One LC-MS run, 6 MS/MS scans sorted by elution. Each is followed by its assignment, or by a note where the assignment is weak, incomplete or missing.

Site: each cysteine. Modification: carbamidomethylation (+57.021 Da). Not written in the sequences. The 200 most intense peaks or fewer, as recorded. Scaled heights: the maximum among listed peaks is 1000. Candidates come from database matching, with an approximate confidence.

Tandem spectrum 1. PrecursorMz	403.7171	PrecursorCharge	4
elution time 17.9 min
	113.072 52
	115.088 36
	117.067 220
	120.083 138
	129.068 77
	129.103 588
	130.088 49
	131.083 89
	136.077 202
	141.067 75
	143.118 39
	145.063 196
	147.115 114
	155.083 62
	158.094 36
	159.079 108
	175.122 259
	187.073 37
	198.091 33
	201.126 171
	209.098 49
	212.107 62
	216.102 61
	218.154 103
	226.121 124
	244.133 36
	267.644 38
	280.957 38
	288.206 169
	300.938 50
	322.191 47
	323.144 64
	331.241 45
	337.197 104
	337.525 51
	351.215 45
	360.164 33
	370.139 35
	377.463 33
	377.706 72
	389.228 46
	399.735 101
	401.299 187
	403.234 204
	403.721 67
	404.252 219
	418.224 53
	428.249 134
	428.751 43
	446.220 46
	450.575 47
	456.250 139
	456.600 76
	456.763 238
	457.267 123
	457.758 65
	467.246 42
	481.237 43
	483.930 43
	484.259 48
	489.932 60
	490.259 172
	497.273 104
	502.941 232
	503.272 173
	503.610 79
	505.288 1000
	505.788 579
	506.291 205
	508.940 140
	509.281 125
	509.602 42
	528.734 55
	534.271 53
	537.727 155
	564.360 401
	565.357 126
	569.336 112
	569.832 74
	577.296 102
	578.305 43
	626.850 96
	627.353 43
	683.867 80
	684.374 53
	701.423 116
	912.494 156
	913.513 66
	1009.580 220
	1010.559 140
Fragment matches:
mz,ion
175.122,y_1
288.206,y_2
401.299,y_3
564.360,y_4
701.423,y_5
351.215,y_5^2+
399.735,y_6^2+
428.249,y_7^2+
912.494,y_8
456.763,y_8^2+
1009.580,y_9
505.288,y_9^2+
337.197,y_9^3+
569.336,y_10^2+
626.850,y_11^2+
683.867,y_12^2+
456.250,y_12^3+
489.932,y_13^3+
508.940,y_14^3+
145.063,b_2
158.094,y_1-NH3
117.067,a_2
131.083,int GT-CO
141.067,int GT-H2O
155.083,int PG
159.079,int GT
198.091,int TN-H2O
212.107,int PGG
216.102,int TN
244.133,int DK
446.220,int PGGPH
136.077,imm. Y
428.751,y_7^2+ 13C
457.267,y_8^2+ 13C
505.788,y_9^2+ 13C
506.291,y_9^2+ 13C2
627.353,y_11^2+ 13C
684.374,y_12^2+ 13C
Leading candidate: SGTNDKPGGPHYILR (99%)

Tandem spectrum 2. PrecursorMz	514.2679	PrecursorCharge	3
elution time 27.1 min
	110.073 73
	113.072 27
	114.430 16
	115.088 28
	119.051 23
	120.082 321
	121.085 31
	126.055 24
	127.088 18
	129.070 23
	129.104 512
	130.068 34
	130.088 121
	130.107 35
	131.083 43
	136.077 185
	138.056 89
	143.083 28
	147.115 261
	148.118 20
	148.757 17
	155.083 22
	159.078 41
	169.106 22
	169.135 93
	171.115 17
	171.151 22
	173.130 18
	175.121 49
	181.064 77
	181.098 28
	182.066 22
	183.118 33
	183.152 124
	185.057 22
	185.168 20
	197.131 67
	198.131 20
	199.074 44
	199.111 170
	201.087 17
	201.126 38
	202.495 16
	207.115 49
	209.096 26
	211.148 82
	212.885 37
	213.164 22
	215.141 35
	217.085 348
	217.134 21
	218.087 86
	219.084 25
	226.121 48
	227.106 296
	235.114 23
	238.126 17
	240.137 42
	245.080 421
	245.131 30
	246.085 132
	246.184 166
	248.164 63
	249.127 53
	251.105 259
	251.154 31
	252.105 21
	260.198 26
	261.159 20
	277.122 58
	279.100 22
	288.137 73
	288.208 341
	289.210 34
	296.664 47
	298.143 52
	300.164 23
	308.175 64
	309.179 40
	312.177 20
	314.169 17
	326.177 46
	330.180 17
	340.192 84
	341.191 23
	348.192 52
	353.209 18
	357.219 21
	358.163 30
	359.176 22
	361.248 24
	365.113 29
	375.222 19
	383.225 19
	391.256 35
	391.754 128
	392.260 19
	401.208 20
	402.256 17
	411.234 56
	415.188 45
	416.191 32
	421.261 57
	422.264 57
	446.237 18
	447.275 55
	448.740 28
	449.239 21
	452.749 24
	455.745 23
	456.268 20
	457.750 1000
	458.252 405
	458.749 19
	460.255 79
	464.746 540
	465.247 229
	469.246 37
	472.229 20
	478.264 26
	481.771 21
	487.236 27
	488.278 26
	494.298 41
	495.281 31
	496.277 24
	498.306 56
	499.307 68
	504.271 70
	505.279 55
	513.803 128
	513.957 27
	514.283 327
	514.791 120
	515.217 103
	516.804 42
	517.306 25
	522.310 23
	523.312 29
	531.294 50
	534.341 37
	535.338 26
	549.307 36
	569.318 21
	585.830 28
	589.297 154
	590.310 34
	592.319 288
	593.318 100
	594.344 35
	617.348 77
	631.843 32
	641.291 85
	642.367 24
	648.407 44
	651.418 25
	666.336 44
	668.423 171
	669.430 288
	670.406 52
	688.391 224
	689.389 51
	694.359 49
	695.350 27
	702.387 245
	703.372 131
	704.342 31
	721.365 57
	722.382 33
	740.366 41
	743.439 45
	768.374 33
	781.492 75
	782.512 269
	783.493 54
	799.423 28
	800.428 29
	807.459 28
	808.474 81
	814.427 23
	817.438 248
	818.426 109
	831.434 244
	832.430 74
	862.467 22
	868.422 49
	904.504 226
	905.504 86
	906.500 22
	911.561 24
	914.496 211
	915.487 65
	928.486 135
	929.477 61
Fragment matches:
mz,ion
175.121,y_1
288.208,y_2
402.256,y_3
531.294,y_4
694.359,y_5
807.459,y_6
904.504,y_7
452.749,y_7^2+
516.804,y_8^2+
631.843,y_10^2+
279.100,b_2
251.105,a_2
136.077,imm. Y
289.210,y_2 13C
517.306,y_8^2+ 13C
905.504,y_7 13C
906.500,y_7 13C2
Leading candidate: DYTEKPLYENLR (70%) or other (30%)

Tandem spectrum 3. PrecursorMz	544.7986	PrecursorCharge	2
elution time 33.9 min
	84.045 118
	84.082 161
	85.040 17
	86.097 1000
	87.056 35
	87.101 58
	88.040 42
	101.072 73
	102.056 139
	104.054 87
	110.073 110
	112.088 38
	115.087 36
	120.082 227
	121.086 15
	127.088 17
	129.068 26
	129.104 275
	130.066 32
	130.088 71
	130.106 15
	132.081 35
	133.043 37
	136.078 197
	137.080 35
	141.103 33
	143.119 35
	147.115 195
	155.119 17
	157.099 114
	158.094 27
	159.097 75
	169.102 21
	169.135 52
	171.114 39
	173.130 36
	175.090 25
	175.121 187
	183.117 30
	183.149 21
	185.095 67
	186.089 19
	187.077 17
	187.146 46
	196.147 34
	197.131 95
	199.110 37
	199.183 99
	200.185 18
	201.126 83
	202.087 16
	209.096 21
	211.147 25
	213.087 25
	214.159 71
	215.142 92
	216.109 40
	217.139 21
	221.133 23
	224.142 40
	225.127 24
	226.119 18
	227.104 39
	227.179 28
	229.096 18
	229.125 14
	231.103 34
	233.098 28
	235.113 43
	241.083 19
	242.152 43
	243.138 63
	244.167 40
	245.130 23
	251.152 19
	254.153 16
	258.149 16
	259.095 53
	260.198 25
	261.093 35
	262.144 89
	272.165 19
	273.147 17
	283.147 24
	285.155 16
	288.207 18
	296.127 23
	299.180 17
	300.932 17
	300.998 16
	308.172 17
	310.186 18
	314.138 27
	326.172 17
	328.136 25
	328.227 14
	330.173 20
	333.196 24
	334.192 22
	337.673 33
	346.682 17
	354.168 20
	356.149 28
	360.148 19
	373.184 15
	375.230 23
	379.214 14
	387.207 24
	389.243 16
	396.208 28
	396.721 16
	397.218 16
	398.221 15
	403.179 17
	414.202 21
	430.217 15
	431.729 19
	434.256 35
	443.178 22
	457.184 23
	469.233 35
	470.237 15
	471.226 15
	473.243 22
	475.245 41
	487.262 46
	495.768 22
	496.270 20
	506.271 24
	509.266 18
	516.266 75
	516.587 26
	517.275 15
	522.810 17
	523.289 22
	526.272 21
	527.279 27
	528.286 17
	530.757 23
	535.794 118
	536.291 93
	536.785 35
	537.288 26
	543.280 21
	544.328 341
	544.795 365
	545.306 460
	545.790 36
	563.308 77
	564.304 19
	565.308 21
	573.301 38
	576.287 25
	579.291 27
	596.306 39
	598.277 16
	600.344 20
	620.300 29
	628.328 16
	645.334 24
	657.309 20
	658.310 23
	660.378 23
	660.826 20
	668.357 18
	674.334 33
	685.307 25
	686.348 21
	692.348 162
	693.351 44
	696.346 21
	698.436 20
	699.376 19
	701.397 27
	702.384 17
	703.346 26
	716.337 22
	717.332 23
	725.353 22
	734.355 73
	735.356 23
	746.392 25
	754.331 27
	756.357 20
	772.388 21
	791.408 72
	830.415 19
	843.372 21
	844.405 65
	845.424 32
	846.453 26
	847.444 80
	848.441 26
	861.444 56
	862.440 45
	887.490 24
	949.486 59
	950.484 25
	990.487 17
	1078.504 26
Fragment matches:
mz,ion
147.115,y_1
262.144,y_2
375.230,y_3
506.271,y_4
734.355,y_6
847.444,y_7
242.152,b_2
129.104,y_1-H2O
130.088,y_1-NH3
716.337,y_6-H2O
717.332,y_6-NH3
830.415,y_7-NH3
224.142,b_2-H2O
225.127,b_2-NH3
565.308,b_5-H2O
696.346,b_6-H2O
101.072,a_1
214.159,a_2
535.794,prec-H2O^2+
544.795,prec^2+
84.045,imm. Q-NH3
84.082,imm. K-NH3
86.097,imm. L/I
87.056,imm. N
88.040,imm. D
104.054,imm. M
87.101,imm. L/I 13C
130.106,y_1-H2O 13C
536.291,prec-H2O^2+ 13C
735.356,y_6 13C
848.441,y_7 13C
Leading candidate: QLINNMLDK (85%) or other (15%)

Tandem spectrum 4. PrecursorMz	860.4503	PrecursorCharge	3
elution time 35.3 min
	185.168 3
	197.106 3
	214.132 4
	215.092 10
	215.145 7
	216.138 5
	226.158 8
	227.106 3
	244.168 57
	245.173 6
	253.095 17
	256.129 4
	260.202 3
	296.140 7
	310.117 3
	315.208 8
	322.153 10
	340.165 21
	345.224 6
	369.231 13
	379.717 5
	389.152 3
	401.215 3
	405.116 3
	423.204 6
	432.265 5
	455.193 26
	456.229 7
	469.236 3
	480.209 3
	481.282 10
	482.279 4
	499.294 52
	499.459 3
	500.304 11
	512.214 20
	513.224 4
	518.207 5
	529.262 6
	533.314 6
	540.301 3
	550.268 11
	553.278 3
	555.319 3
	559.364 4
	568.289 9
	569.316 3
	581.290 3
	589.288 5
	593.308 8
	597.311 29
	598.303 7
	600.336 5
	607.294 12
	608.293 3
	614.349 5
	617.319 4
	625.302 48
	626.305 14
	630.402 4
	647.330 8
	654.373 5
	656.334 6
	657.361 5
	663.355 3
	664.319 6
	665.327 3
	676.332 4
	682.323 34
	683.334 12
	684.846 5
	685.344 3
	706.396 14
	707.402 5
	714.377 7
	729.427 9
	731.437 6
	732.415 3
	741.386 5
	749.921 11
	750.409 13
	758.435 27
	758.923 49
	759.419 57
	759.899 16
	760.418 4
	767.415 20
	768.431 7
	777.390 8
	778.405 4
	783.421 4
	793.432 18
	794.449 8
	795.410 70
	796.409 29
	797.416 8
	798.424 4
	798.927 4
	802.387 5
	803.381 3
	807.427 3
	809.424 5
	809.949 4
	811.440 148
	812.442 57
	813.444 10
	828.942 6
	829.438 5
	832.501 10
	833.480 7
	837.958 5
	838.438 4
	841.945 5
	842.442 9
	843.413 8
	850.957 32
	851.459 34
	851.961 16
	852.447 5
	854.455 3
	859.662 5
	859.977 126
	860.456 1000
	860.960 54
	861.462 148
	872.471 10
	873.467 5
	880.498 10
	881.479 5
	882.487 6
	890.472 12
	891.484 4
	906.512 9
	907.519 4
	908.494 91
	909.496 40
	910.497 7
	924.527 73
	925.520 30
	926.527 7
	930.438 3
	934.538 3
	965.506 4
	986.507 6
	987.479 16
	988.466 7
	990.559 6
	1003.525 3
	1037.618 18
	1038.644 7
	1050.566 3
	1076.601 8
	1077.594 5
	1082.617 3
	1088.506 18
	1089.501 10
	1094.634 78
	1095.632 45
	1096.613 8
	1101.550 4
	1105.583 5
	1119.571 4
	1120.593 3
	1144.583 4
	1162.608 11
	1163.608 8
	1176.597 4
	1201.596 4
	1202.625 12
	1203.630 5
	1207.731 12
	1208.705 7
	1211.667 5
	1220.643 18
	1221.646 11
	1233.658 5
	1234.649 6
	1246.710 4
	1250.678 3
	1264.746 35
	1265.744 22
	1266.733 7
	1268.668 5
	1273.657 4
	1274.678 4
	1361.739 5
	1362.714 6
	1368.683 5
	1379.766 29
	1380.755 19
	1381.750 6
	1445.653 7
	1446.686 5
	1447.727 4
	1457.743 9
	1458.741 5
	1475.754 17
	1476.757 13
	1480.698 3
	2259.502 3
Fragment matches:
mz,ion
345.224,y_3
432.265,y_4
533.314,y_5
758.435,y_7
379.717,y_7^2+
872.471,y_8
986.507,y_9
656.334,y_12^2+
1368.683,y_13
684.846,y_13^2+
216.138,b_2
315.208,b_3
1082.617,b_10
1211.667,b_11
854.455,b_16^2+
647.330,y_12-H2O^2+
676.332,y_13-NH3^2+
1480.698,y_14-NH3
1250.678,b_12-H2O
1144.583,b_22-H2O^2+
860.456,prec^3+
685.344,y_13^2+ 13C
Leading candidate: SKVPEIEVTVEGPNNNNPQTSAVR (60%) or other (40%)

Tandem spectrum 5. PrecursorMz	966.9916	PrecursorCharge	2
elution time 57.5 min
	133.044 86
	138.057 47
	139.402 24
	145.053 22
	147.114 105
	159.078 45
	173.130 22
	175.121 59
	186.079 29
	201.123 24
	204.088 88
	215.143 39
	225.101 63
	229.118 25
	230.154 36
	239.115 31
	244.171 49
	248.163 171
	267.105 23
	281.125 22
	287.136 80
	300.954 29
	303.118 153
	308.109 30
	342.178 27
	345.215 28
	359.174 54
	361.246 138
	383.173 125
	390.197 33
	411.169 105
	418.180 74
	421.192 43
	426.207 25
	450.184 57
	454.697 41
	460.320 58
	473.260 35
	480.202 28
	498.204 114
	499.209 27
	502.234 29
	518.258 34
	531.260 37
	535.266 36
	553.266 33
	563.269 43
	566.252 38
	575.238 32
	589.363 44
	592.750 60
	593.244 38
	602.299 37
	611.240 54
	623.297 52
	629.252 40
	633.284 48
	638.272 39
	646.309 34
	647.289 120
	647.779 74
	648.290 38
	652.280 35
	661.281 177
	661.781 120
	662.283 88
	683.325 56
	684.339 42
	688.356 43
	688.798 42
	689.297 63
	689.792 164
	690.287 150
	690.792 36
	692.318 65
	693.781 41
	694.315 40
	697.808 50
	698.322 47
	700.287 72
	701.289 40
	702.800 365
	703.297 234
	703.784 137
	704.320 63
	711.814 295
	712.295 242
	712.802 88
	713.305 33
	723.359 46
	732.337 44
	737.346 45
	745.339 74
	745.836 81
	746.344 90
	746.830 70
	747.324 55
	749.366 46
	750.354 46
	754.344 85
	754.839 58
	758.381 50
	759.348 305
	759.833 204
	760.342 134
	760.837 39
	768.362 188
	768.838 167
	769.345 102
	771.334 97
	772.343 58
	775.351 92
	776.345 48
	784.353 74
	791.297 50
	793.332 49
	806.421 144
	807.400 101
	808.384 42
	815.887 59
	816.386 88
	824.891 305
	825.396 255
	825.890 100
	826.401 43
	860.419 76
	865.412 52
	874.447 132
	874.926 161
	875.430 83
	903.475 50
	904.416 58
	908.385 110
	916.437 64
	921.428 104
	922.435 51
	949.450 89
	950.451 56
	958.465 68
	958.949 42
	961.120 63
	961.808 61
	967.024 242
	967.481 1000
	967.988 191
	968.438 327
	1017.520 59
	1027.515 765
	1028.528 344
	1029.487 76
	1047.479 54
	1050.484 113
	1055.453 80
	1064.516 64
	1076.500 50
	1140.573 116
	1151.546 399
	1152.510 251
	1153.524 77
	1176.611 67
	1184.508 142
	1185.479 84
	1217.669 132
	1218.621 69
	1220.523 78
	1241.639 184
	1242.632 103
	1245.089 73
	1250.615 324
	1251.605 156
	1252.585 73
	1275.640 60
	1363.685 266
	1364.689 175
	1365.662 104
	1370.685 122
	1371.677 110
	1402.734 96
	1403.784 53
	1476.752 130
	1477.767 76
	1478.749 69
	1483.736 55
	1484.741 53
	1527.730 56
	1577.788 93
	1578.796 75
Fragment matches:
mz,ion
147.114,y_1
244.171,y_2
345.215,y_3
1027.515,y_9
1140.573,y_10
1241.639,y_11
1370.685,y_12
1483.736,y_13
303.118,b_3
450.184,b_4
563.269,b_5
692.318,b_6
807.400,y_14-NH3^2+
775.351,b_7-H2O
958.465,prec-NH3^2+
133.044,imm. C(cam)
1242.632,y_11 13C
1371.677,y_12 13C
1484.741,y_13 13C
Leading candidate: AACFLETLPAQEEQTPK (55%) or other (45%)

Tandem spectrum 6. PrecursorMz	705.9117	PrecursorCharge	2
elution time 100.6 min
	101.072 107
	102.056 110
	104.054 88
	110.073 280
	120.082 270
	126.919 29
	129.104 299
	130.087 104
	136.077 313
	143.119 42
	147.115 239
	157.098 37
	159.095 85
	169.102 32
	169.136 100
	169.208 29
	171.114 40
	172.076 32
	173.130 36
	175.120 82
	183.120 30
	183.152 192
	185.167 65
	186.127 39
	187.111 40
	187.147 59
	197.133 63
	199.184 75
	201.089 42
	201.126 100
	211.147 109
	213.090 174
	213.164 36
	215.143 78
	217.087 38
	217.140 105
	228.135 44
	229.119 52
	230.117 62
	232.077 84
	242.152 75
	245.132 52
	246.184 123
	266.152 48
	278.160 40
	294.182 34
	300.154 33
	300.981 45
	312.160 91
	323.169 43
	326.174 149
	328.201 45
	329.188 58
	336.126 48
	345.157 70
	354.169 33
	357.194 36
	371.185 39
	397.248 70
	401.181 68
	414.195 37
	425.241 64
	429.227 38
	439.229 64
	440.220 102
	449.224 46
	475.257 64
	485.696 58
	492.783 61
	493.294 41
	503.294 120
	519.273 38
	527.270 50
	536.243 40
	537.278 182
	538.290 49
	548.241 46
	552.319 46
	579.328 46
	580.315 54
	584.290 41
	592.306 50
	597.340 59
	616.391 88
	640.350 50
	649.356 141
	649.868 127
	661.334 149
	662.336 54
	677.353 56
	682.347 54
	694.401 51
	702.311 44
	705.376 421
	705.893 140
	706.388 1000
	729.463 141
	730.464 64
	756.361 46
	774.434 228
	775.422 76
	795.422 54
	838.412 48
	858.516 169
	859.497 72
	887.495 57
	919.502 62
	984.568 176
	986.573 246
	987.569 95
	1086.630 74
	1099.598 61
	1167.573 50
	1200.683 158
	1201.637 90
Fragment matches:
mz,ion
175.120,y_1
503.294,y_4
616.391,y_5
729.463,y_6
858.516,y_7
986.573,y_8
1200.683,y_10
649.356,y_11^2+
211.147,b_2
326.174,b_3
425.241,b_4
682.347,b_6
795.422,b_7
640.350,y_11-H2O^2+
183.152,a_2
397.248,a_4
101.072,imm. Q
102.056,imm. E
730.464,y_6 13C
987.569,y_8 13C
Leading candidate: LPDVQELITQVR (99%)

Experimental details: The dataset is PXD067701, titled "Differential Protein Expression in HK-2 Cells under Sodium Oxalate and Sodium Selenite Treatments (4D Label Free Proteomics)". Sampled organism(s): Homo sapiens. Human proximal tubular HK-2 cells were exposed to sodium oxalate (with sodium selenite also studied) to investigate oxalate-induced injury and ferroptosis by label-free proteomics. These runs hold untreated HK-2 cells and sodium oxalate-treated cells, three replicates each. Protease for the digest: trypsin. MS/MS on Q Exactive, fragmentation by HCD.